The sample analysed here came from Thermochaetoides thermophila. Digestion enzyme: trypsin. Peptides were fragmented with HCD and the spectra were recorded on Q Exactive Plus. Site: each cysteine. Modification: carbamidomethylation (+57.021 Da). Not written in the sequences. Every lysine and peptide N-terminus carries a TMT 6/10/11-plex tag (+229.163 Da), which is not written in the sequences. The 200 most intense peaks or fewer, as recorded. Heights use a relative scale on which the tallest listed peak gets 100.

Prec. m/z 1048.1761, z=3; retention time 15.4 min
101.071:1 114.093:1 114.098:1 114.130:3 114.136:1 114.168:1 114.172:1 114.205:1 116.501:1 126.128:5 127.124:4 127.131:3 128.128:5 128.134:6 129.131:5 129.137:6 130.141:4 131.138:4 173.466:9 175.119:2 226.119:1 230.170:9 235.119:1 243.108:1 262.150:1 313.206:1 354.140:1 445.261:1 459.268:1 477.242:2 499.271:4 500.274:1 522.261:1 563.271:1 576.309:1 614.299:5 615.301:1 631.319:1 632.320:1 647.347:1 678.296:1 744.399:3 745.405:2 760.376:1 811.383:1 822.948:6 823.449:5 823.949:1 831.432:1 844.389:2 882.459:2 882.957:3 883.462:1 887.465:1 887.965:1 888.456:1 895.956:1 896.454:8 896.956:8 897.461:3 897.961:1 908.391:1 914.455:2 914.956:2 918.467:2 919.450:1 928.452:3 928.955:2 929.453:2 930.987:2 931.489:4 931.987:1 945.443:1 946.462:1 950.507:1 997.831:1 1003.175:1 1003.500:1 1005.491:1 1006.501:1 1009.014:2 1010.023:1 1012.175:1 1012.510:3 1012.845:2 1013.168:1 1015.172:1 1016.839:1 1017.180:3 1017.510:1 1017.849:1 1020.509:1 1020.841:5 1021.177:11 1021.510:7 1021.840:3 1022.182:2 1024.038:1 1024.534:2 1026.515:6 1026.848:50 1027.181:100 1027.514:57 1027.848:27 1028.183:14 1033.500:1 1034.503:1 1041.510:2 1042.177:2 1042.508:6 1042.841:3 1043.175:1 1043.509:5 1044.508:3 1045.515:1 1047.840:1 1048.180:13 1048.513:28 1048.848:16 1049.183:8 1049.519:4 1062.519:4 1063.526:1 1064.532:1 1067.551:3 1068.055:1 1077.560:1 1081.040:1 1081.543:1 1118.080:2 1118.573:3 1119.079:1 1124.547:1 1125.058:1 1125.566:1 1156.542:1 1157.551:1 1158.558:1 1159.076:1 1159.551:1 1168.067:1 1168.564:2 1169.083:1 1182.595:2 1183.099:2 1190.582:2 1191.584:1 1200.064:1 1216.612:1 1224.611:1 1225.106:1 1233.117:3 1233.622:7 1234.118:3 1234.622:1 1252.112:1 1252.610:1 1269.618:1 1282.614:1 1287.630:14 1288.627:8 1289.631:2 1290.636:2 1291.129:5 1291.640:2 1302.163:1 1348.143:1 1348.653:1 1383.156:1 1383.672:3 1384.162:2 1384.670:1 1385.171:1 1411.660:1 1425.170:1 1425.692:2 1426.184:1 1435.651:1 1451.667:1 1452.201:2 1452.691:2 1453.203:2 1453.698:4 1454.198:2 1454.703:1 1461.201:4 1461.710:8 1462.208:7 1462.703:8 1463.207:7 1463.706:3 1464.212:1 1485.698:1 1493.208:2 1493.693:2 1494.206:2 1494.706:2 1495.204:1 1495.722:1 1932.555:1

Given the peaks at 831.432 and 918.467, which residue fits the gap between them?
The interval measures 87.035 and matches serine (S), residue mass 87.032.

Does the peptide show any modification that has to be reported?
Yes. Present: oxidation on M1.

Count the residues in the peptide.
Residue count: 27.

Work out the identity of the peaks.
101.071 imm(Q), 126.128 tag reporter, 127.124 tag reporter, 127.131 tag reporter, 128.128 tag reporter, 128.134 tag reporter, 129.131 tag reporter, 129.137 tag reporter, 130.141 tag reporter, 131.138 tag reporter, 175.119 y1, 230.170 intact tag, 262.150 y2, 477.242 y5, 499.271 b3-CH4SO, 500.274 b3-CH4SO M+1, 563.271 b3, 576.309 y6, 614.299 b4-CH4SO, 615.301 b4-CH4SO M+1, 647.347 y7, 678.296 b4, 744.399 y8, 745.405 y8 M+1, 822.948 y15(2+), 823.449 y15(2+) M+1, 823.949 y15(2+) M+2, 831.432 y9, 844.389 b6-CH4SO, 887.465 y16(2+), 887.965 y16(2+) M+1, 908.391 b6, 918.467 y10, 919.450 b13-H2O(2+), 928.452 b13(2+), 928.955 b13(2+) M+1, 929.453 b13(2+) M+2, 930.987 y17(2+), 931.489 y17(2+) M+1, 931.987 y17(2+) M+2, 945.443 b7-CH4SO, 1005.491 y11, 1006.501 y11 M+1, 1024.038 y19(2+), 1024.534 y19(2+) M+1, 1026.848 precursor-CH4SO(3+), 1027.181 precursor-CH4SO(3+) M+1, 1027.514 precursor-CH4SO(3+) M+2, 1027.848 precursor-CH4SO(3+) M+3, 1042.177 precursor-H2O(3+), 1042.508 precursor-NH3(3+), 1042.841 precursor-NH3(3+) M+1, 1043.175 precursor-NH3(3+) M+2, 1048.180 precursor(3+), 1048.513 precursor(3+) M+1, 1048.848 precursor(3+) M+2, 1049.183 precursor(3+) M+3, 1062.519 y12, 1063.526 y12 M+1, 1064.532 y12 M+2, 1067.551 y20(2+), 1068.055 y20(2+) M+1, 1118.080 y21(2+), 1118.573 y21(2+) M+1, 1119.079 y21(2+) M+2, 1156.542 b18(2+), 1182.595 y22(2+), 1183.099 y22(2+) M+1, 1190.582 y13, 1191.584 y13 M+1, 1200.064 b19(2+), 1224.611 y23-NH3(2+), 1225.106 y23-NH3(2+) M+1, 1233.117 y23(2+), 1233.622 y23(2+) M+1, 1234.118 y23(2+) M+2, 1234.622 y23(2+) M+3, 1269.618 y14-H2O, 1287.630 y14, 1288.627 y14 M+1, 1289.631 y14 M+2, 1290.636 y24(2+), 1291.129 y24(2+) M+1, 1291.640 y24(2+) M+2, 1348.143 y25(2+), 1348.653 y25(2+) M+1, 1383.672 y26(2+)

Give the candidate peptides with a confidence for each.
M(ox)ADDTETSSVSEKPQGSSSPAVGSASR (0.99)

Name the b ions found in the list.
b3, b4, b6, b13, b18 and b19.

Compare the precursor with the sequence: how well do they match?
Against the calculated m/z of 1048.1785, the error is -2.3 ppm.

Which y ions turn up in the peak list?
y1, y2, y5, y6, y7, y8, y9, y10, y11, y12, y13, y14, y15, y16, y17, y19, y20, y21, y22, y23, y24, y25 and y26.